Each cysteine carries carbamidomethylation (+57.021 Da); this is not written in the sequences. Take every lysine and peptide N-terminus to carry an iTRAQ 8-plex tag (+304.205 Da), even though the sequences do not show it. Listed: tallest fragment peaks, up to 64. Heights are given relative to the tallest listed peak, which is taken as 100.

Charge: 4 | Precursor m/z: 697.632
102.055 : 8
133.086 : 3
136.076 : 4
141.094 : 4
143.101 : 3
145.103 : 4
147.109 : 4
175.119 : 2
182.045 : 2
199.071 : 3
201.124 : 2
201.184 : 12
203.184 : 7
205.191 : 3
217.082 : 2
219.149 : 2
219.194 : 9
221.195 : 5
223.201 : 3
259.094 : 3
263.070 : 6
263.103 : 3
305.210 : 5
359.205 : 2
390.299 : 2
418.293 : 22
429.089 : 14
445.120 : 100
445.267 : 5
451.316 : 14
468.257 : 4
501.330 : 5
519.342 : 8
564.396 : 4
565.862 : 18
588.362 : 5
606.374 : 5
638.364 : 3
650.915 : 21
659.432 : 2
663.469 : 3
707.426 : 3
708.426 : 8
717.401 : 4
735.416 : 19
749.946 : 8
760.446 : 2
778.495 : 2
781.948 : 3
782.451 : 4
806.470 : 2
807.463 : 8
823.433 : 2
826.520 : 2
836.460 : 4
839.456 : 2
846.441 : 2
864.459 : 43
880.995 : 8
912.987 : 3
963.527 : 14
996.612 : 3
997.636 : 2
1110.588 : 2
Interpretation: LTSEEVFDM(ox)DGIPRVDVLK (prob. 99%)
Chemical formula: C109[13C]14H203N29[15N]2O39S | Monoisotopic mass: 2786.4986 Da | Intensity explained: 57% | Protein: Serine/threonine-protein phosphatase 2B catalytic subunit beta isoform (Ppp3cb, P20651) | Position in protein: 38-56 | Order not fixed by the main ion series: G11-I12, P13-V15
Ions assigned:
102.055 : 8 = immonium E
133.086 : 3 = none
136.076 : 4 = none
141.094 : 4 = none
143.101 : 3 = none
145.103 : 4 = none
147.109 : 4 = none
175.119 : 2 = none
182.045 : 2 = none
199.071 : 3 = internal SE-H2O
201.124 : 2 = none
201.184 : 12 = none
203.184 : 7 = none
205.191 : 3 = none
217.082 : 2 = internal SE
219.149 : 2 = none
219.194 : 9 = none
221.195 : 5 = none
223.201 : 3 = none
259.094 : 3 = internal EE
263.070 : 6 = internal DM(ox)
263.103 : 3 = internal FD
305.210 : 5 = intact tag
359.205 : 2 = none
390.299 : 2 = a(1)
418.293 : 22 = b(1)
429.089 : 14 = none
445.120 : 100 = none
445.267 : 5 = none
451.316 : 14 = y(1)
468.257 : 4 = internal PRVD
501.330 : 5 = b(2)-H2O
519.342 : 8 = b(2)
564.396 : 4 = y(2)
565.862 : 18 = y(7)(2+)
588.362 : 5 = b(3)-H2O
606.374 : 5 = b(3)
638.364 : 3 = none
650.915 : 21 = y(9)(2+)
659.432 : 2 = none
663.469 : 3 = y(3)
707.426 : 3 = a(4)
708.426 : 8 = y(10)(2+)
717.401 : 4 = b(4)-H2O
735.416 : 19 = b(4)
749.946 : 8 = y(11)-CH4SO(2+)
760.446 : 2 = none
778.495 : 2 = y(4)
781.948 : 3 = y(11)(2+)
782.451 : 4 = y(11)(2+) isotope
806.470 : 2 = none
807.463 : 8 = y(12)-CH4SO(2+)
823.433 : 2 = none
826.520 : 2 = none
836.460 : 4 = a(5)
839.456 : 2 = y(12)(2+)
846.441 : 2 = b(5)-H2O
864.459 : 43 = b(5)
880.995 : 8 = y(13)-CH4SO(2+)
912.987 : 3 = y(13)(2+)
963.527 : 14 = b(6)
996.612 : 3 = none
997.636 : 2 = none
1110.588 : 2 = b(7)

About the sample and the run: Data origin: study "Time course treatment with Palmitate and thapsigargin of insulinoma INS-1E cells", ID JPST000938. Species of origin: Rattus rattus. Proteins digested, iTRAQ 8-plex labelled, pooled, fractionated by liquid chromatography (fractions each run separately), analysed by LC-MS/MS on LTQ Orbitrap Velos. Sample conditions: material: INS-1E insulinoma cells; strain: INS-1E. Proteins were subjected to digestion with trypsin. Instrument: LTQ Orbitrap Velos (fragmentation by HCD).